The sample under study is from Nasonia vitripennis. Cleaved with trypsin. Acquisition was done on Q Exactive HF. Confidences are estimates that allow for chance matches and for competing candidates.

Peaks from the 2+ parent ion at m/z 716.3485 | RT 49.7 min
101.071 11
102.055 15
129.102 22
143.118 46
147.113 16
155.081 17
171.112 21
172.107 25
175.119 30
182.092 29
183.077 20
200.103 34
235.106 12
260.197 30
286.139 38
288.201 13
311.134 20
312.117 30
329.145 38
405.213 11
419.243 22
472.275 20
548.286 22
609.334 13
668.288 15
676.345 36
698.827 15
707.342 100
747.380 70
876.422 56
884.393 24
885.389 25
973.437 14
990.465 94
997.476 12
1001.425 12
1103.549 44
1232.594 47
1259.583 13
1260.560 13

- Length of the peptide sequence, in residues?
  It contains 12 residues.

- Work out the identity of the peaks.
  101.07 a1
102.06 immonium E
172.11 a2
175.12 y1
182.09 b2-H2O
183.08 b2-NH3
200.10 b2
288.20 y2
311.13 b3-H2O
312.12 b3-NH3
329.15 b3
419.24 y3
548.29 y4
668.29 b6-NH3
676.35 y5
707.34 parent-H2O^2
747.38 y6
876.42 y7
973.44 y8-NH3
990.47 y8
1103.55 y9
1232.59 y10

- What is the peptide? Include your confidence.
  QAELNEAQEMIR
Confidence: 99%
Apparently also in the isolation window: AVDFIC(cam)DHPDIK/2 at m/z 715.34, with y1 147.11, b2 171.11, y2 260.20, b3 286.14, y4 472.28, y5 609.33, y7 884.39, y8 997.48